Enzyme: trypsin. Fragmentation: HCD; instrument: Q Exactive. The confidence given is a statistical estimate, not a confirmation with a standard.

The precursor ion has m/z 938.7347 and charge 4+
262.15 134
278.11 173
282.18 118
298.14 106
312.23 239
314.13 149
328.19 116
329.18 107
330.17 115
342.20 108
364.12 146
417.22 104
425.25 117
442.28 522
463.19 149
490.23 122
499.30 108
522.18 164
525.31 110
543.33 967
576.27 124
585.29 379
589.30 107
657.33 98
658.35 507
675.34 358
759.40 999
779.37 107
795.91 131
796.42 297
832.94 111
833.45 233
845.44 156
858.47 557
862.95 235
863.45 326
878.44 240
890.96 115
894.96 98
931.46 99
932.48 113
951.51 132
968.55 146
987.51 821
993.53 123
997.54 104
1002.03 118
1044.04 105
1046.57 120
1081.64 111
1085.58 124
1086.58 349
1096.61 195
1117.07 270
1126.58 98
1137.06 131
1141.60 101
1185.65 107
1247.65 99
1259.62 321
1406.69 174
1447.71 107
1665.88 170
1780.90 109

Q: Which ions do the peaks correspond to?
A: 442.28 = y4; 543.33 = y5; 658.35 = y6; 759.40 = y7; 858.47 = y8; 987.51 = y9; 1086.58 = y10; 1185.65 = y11; 1447.71 = y13; 894.96 = y16++; 951.51 = y17++; 1002.03 = y18++; 1117.07 = y20++; 312.23 = b3; 675.34 = b6; 1259.62 = b12; 1406.69 = b13; 425.25 = y4-NH3; 525.31 = y5-H2O; 657.33 = b6-H2O; 1126.58 = b11-H2O; 314.13 = int. DTP; 328.19 = int. VVE; 329.18 = int. TIN; 330.17 = int. TLD; 364.12 = int. SEM(+15.99); 463.19 = int. VSEM(+15.99); 490.23 = int. VKDM(+15.99); 585.29 = int. PGTTLD

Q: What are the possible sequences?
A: VLVSEM(+15.99)PGTTLDFITETINVKDM(+15.99)VVEVTDTPGLR - 99%

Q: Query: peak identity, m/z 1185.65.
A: m/z 1185.65 represents y11, namely the last 11 residues (VVEVTDTPGLR), charge 1+.